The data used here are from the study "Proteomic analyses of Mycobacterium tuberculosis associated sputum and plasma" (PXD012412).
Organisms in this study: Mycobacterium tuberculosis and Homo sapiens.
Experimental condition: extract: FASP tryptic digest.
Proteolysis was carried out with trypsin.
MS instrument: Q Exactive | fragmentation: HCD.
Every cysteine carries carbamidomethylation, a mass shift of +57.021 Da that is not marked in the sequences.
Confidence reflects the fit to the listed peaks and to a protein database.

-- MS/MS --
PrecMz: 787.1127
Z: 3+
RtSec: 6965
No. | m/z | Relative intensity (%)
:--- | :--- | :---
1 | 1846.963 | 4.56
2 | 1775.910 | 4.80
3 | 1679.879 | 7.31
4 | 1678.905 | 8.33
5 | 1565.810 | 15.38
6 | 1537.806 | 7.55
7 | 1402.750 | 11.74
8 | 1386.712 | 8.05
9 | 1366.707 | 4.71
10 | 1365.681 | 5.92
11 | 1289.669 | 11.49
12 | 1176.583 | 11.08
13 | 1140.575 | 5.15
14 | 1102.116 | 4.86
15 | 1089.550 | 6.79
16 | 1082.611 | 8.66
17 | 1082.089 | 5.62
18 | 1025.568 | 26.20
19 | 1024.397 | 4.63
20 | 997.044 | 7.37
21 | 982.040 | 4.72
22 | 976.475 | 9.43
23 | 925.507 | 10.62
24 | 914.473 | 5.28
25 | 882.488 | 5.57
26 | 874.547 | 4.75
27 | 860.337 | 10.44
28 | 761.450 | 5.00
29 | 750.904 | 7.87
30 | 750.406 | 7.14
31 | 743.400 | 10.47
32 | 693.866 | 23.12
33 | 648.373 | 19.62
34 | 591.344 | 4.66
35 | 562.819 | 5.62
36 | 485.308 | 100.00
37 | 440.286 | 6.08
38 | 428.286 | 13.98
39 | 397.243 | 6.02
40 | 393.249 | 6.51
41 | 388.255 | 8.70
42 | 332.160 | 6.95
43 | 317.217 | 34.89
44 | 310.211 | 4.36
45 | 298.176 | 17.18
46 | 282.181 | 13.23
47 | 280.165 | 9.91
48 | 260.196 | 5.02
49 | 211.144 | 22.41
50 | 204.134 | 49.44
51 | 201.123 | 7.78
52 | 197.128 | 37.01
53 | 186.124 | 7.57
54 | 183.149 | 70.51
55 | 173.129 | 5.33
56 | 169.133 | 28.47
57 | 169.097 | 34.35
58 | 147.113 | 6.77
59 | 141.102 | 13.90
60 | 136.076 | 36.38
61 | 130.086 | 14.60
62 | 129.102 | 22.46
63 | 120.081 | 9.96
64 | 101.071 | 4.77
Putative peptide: no reliable match